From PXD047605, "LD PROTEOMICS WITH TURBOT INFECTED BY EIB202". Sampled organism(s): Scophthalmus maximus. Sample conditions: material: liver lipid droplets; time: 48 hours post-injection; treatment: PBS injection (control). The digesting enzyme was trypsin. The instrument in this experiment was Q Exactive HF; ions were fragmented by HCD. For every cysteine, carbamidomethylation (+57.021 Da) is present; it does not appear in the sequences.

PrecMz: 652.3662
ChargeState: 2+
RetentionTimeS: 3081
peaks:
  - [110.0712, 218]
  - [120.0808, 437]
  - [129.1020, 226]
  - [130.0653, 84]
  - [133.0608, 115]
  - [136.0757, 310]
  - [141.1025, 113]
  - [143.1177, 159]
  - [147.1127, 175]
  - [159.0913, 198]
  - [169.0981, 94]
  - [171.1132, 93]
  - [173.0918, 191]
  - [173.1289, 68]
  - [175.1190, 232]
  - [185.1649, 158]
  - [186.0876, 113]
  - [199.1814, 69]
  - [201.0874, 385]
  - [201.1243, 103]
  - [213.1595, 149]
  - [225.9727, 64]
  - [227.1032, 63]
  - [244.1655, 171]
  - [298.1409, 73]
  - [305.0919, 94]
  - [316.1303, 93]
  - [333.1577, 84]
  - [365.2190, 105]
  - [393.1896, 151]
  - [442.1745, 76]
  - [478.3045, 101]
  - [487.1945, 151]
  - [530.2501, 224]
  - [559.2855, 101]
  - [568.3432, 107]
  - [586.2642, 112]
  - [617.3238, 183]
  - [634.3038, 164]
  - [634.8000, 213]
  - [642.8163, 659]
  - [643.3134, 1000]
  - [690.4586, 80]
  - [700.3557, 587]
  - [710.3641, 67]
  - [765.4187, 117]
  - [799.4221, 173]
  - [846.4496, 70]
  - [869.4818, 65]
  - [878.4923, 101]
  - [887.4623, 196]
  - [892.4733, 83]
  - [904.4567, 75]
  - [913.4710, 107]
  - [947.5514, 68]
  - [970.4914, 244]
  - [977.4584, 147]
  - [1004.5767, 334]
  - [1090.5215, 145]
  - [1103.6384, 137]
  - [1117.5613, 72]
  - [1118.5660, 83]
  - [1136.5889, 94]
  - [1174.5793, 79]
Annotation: 147.11 (y1) | 365.22 (y3) | 478.30 (y4) | 690.46 (y6) | 947.55 (y8) | 1004.58 (y9) | 1103.64 (y10) | 201.09 (b2) | 129.10 (y1-H2O) | 173.09 (a2) | 120.08 (F immonium)
Candidates: {"AEVGEQIVIAFK": "near certain"}
Molecular formula: C60H98N14O18; Monoisotopic mass: 1302.7184 Da; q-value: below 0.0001; Stretches of unproven order: A1-E2, E5-Q6, I7-V8, A10-F11